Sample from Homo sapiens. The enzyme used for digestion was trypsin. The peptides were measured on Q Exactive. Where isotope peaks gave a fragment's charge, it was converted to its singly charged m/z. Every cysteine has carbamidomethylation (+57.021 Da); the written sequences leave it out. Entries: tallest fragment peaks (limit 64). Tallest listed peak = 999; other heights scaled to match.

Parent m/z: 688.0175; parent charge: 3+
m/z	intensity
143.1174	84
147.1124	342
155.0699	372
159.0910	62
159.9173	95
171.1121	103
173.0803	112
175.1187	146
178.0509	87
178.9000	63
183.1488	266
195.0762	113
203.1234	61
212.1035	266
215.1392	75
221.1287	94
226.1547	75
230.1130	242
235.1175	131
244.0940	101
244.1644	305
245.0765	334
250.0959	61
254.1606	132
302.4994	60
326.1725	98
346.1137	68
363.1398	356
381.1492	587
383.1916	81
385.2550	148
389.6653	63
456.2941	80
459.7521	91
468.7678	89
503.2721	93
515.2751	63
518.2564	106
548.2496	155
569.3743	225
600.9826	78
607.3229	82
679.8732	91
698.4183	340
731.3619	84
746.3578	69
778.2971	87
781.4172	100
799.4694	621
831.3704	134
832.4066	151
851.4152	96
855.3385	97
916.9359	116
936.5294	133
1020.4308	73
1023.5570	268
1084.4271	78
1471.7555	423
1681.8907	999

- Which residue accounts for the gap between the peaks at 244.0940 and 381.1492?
  The residue mass of histidine (H) is 137.0589, which matches the gap of 137.0552.

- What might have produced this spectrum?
  #1 DQHPIDGYLSHTELAPLR (99%)

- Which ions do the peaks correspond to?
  {"175.12": "y1", "235.12": "int HP", "244.09": "b2", "326.17": "int PID", "363.14": "b3-H2O", "381.15": "b3", "383.19": "int PIDG", "385.26": "y3", "456.29": "y4", "468.77": "y8++", "503.27": "y9-H2O++", "569.37": "y5", "698.42": "y6", "799.47": "y7", "936.53": "y8", "1023.56": "y9", "1471.76": "y13", "1681.89": "y15"}

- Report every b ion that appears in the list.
  b2 and b3.

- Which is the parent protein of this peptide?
  SPARC (SPARC, P09486), residues 239 to 256.

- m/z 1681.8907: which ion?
  At m/z 1681.8907 the ion is y15, which denotes the last 15 residues (PIDGYLSHTELAPLR), charge 1+.

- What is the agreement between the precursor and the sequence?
  Expected m/z 688.0166; deviation +1.3 ppm.